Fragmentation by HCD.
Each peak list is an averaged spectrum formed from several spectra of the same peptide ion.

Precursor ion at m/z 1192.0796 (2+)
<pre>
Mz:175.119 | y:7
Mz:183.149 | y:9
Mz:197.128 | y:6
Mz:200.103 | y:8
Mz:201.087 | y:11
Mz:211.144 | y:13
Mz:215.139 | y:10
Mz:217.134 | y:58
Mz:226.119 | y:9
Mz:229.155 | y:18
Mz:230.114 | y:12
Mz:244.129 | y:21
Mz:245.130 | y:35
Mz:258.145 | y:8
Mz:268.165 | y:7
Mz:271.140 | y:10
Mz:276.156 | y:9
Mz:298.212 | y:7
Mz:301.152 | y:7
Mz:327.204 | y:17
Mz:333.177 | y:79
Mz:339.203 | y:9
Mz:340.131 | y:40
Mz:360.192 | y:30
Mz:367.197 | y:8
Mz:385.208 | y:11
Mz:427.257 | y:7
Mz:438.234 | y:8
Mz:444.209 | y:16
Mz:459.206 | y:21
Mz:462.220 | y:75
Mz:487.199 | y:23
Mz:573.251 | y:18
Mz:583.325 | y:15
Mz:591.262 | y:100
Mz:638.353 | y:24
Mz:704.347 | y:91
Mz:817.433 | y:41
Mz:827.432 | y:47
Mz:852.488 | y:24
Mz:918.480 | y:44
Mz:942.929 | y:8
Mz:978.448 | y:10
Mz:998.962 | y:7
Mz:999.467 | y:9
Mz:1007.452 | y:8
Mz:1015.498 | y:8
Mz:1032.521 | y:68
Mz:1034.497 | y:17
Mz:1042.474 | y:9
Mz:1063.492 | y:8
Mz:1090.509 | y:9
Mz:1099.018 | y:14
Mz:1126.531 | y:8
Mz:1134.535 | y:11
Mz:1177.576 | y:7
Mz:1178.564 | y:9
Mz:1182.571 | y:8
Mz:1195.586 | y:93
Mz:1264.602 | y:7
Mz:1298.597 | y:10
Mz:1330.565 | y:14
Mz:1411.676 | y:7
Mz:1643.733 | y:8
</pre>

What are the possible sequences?
CTQAALALAELCYNTLLEEGEK [98%]

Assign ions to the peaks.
{"y5": 591.262, "y10": 1195.586, "y6": 704.347, "y3": 333.177, "y4": 462.220, "y9": 1032.521, "y8": 918.480, "y7": 817.433, "y5-H2O": 573.251, "AALA internal": 327.204, "y4-H2O": 444.209, "TQ internal": 230.114, "ALAE internal": 385.208, "AE internal": 201.087, "y11": 1298.597, "QAA internal": 271.140, "TL internal": 215.139, "y2": 276.156, "y10-NH3": 1178.564, "QA internal": 200.103, "y9-NH3": 1015.498, "y2-H2O": 258.145, "LAL internal": 298.212, "y10-H2O": 1177.576, "TQA internal": 301.152, "y12": 1411.676, "LAEL internal": 427.257, "TL-H2O internal": 197.128}